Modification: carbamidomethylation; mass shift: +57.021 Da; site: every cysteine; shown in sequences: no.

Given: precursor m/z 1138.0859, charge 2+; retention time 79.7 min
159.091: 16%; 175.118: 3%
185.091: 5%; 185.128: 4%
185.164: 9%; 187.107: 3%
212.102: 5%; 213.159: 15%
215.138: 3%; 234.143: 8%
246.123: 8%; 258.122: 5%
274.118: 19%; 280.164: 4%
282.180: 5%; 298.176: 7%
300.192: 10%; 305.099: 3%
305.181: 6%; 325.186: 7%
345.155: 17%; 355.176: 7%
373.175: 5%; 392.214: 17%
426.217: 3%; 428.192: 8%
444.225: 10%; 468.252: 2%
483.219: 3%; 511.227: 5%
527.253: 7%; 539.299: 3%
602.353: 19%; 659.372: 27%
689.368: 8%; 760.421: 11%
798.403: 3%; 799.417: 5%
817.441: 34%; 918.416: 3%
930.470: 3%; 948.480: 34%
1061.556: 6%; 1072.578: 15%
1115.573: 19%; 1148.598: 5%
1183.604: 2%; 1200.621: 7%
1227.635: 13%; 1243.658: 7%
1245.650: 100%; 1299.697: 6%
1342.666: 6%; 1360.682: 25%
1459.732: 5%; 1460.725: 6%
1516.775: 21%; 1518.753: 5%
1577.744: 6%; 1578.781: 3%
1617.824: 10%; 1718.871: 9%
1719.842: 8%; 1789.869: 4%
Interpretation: IVSWATTGVDPSIMGTGPISASK
Conf.: 99%
Mods: none
Monoisotopic mass: 2274.1566 Da
Mass error: +0.3 ppm
Bond coverage: 19 of 22
Measured neutral mass: 2274.157 Da
Identified fragments:
159.091: 16% imm W; 175.118: 3% ?
185.091: 5% int(PS); 185.128: 4% ?
185.164: 9% a2; 187.107: 3% int(VS)
212.102: 5% ?; 213.159: 15% b2
215.138: 3% ?; 234.143: 8% y2
246.123: 8% int(SW-CO); 258.122: 5% int(WA)
274.118: 19% int(SW); 280.164: 4% int(PSI-H2O)
282.180: 5% b3-H2O; 298.176: 7% int(PSI)
300.192: 10% b3; 305.099: 3% ?
305.181: 6% y3; 325.186: 7% ?
345.155: 17% int(SWA); 355.176: 7% ?
373.175: 5% ?; 392.214: 17% y4
426.217: 3% ?; 428.192: 8% ?
444.225: 10% int(VSWA); 468.252: 2% b4-H2O
483.219: 3% ?; 511.227: 5% ?
527.253: 7% ?; 539.299: 3% b5-H2O
602.353: 19% y6; 659.372: 27% y7
689.368: 8% ?; 760.421: 11% y8
798.403: 3% b8-H2O; 799.417: 5% y9-H2O
817.441: 34% y9; 918.416: 3% ?
930.470: 3% y10-H2O; 948.480: 34% y10
1061.556: 6% y11; 1072.578: 15% ?
1115.573: 19% ?; 1148.598: 5% y12
1183.604: 2% ?; 1200.621: 7% ?
1227.635: 13% y13-H2O; 1243.658: 7% ?
1245.650: 100% y13; 1299.697: 6% ?
1342.666: 6% y14-H2O; 1360.682: 25% y14
1459.732: 5% y15; 1460.725: 6% y15 iso1
1516.775: 21% y16; 1518.753: 5% ?
1577.744: 6% ?; 1578.781: 3% ?
1617.824: 10% y17; 1718.871: 9% y18
1719.842: 8% ?; 1789.869: 4% y19

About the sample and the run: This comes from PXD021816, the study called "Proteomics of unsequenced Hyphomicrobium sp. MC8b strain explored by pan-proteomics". The analysed material came from Hyphomicrobium sp. MC8b. Conditions of this sample: strain: MC8b; material: cells; medium: mineral minimal medium; time: exponential phase; genome: PRJEB40967. Cleavage enzyme: trypsin. The instrument in this experiment was Q Exactive HF.